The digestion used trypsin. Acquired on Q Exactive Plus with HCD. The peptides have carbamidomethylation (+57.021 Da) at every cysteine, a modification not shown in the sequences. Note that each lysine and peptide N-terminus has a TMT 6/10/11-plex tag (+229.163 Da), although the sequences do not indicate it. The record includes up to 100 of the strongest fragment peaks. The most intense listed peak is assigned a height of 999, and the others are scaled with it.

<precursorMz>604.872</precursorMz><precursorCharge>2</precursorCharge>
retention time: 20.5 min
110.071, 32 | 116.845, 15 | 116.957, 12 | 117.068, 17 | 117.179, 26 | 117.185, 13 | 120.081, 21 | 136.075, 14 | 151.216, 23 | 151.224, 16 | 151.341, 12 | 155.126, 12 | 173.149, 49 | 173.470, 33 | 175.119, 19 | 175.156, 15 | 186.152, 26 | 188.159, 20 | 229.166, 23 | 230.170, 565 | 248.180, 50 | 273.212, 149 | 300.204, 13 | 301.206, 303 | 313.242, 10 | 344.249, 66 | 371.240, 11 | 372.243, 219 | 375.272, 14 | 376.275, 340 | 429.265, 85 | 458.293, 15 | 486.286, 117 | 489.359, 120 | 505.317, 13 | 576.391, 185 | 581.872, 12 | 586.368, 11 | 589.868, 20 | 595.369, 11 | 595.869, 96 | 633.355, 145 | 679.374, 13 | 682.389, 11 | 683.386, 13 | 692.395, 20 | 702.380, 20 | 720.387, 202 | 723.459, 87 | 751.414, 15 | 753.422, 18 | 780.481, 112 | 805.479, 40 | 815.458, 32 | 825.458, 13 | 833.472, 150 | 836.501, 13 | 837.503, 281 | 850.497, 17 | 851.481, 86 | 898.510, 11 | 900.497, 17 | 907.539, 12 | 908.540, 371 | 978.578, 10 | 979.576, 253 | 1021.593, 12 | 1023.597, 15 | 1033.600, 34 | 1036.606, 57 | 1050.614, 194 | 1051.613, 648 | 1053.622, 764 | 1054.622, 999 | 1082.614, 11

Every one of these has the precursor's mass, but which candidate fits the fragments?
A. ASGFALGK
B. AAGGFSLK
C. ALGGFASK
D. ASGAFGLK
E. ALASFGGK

The peptide is AAGGFSLK (B). The number of matched b and y ions is 4 for A, 14 for B, 4 for C, 6 for D and 4 for E.

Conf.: confident
Matched peaks: 120.08 imm(F), 230.17 cleaved tag, 273.21 a_1, 301.21 b_1, 344.25 a_2, 372.24 b_2, 376.28 y_1, 429.27 b_3, 458.29 a_4, 486.29 b_4, 489.36 y_2, 576.39 y_3, 595.87 precursor-H2O^2, 633.36 b_5, 692.40 a_6, 702.38 b_6-H2O, 720.39 b_6, 723.46 y_4, 780.48 y_5, 805.48 a_7, 815.46 b_7-H2O, 833.47 b_7, 837.50 y_6, 908.54 y_7